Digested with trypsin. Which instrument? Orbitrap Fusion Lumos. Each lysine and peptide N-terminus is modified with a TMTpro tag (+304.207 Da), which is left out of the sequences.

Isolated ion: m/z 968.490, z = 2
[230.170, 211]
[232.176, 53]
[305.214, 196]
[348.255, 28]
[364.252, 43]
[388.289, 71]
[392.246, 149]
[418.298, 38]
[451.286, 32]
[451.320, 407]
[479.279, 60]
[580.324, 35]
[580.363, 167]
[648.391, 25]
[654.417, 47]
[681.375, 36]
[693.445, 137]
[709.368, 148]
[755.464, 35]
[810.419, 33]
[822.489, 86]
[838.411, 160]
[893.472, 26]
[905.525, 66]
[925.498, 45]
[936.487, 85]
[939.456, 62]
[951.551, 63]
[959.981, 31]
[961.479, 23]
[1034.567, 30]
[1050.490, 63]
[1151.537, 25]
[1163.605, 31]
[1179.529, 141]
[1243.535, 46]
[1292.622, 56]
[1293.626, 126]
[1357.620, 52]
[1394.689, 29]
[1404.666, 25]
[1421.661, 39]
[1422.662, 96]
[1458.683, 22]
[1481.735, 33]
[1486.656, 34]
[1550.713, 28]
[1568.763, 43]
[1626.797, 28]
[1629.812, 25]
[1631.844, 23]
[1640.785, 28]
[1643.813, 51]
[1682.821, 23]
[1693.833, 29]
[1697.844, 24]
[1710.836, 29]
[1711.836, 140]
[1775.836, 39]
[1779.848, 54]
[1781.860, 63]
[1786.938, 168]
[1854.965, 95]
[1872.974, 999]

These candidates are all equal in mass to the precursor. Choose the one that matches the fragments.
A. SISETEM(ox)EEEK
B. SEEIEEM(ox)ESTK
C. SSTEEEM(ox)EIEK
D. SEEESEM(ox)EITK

C

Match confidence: 0.99
Annotated peaks:
y1+ 451.320
cleaved tag 305.214
y2+ 580.363
b5+ 838.411
b1+ 392.246
b4+ 709.368
b8-CH4SO+ 1179.529
y3+ 693.445
y4+ 822.489
parent-CH4SO++ 936.487
y5-CH4SO+ 905.525
b7-CH4SO+ 1050.490
b2+ 479.279
b9-CH4SO+ 1292.622
b8+ 1243.535
a1+ 364.252
b10-CH4SO+ 1421.661
a4+ 681.375
b3+ 580.324
a5+ 810.419
a2+ 451.286
parent-NH3++ 959.981
y7-CH4SO+ 1163.605
y6-CH4SO+ 1034.567